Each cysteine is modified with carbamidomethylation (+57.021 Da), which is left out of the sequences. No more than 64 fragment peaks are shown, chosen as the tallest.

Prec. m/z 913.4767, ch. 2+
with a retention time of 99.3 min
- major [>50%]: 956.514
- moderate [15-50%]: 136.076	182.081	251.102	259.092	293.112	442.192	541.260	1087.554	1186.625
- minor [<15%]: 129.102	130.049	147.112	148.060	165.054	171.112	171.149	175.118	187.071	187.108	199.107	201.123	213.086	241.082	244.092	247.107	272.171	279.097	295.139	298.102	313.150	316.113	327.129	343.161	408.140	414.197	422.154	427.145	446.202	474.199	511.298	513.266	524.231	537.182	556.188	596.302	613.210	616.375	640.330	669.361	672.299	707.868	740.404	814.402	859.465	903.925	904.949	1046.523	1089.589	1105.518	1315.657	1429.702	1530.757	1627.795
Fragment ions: 171.149 is a2, 175.118 is y1, 244.092 is int. GGE, 295.139 is int. PTN-H2O, 313.150 is int. PTN, 343.161 is int. NEV, 442.192 is int. PTNE, 474.199 is int. NEVM, 541.260 is int. PTNEV, 616.375 is y5, 640.330 is b6, 672.299 is int. PTNEVM, 814.402 is y15 2+, 859.465 is y8, 904.949 is parent-NH3 2+, 956.514 is y9, 1087.554 is y10, 1186.625 is y11, 1315.657 is y12, 1429.702 is y13, 1530.757 is y14, 1627.795 is y15
Sequence: VVPTNEVMPGGETLNLR
Confidence in the match: 0.99
Elemental formula: C78H132N22O26S
Monoisotopic mass: 1824.9404 Da
Mass error: -0.8 ppm
Intensity explained: 49%
Backbone bonds with an ion: 10 of 16
Species: Mus musculus
Observed mass: 1824.939 Da
Residues the ladder does not order: G10-E12, T13-L16

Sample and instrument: Sample origin: Mus musculus. Sample conditions: material: whole brain; genotype: wild type (Grb2 fl/fl control). The enzyme used for digestion was trypsin. Mass spectrometer: Q Exactive Plus. Fragmentation method: HCD.